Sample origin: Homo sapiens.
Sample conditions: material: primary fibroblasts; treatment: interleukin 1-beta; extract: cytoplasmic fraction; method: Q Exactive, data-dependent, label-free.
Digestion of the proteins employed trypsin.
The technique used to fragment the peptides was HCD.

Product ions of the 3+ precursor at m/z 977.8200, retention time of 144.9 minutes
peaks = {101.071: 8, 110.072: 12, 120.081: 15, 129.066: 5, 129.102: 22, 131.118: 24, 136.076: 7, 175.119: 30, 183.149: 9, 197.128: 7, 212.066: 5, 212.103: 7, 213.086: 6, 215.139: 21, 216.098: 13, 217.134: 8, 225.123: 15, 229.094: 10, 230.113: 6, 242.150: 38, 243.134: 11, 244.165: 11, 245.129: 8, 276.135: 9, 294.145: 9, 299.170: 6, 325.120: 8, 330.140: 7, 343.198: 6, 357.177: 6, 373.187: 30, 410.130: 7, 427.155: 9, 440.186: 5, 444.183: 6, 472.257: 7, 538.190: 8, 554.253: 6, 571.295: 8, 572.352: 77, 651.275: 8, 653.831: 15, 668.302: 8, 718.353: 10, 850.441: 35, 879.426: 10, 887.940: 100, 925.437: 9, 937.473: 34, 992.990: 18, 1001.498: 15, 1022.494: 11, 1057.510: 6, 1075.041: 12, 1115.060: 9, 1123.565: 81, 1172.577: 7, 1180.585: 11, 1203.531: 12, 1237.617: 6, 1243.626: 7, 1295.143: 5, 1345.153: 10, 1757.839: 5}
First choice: IQTNNNPFQVPIEEQRGDYDLNAVR via the M+1 peak 90%
Modifications: none | Chemical formula: C126H196N38O43 | Monoisotopic mass: 2929.4318 Da | Protein: Transcription factor p65 (RELA, Q04206) | Species: Homo sapiens | Observed mass: 2930.438 Da (M+1 peak) | Stretches of unproven order: I1-Q2, P11-E13, Q15-R16, G17-D18, Y19-D20, L21-V24
Peaks accounted for: Imm-Q at 101.071, Imm-F at 120.081, Imm-Y at 136.076, y1 at 175.119, int VP at 197.128, int NP at 212.103, int IE-CO at 215.139, int TN at 216.098, int PF-CO at 217.134, b2-NH3 at 225.123, int NN at 229.094, int QT at 230.113, b2 at 242.150, int IE at 243.134, int PF at 245.129, int FQ at 276.135, int LNA at 299.170, int TNN at 330.140, b3 at 343.198, int PFQ at 373.187, int NNNP at 440.186, int TNNN at 444.183, int PFQV at 472.257, b5-NH3 at 554.253, y5 at 572.352, y11 2+ at 653.831, b6-NH3 at 668.302, y12 2+ at 718.353, y7 at 850.441, y15-NH3 2+ at 879.426, y15 2+ at 887.940, y16 2+ at 937.473, y17-NH3 2+ at 992.990, y17 2+ at 1001.498, y9 at 1022.494, b9 at 1057.510, y18 2+ at 1075.041, y19-NH3 2+ at 1115.060, y19 2+ at 1123.565, y20 2+ at 1180.585, y21 2+ at 1237.617, y23 2+ at 1345.153, y15-NH3 at 1757.839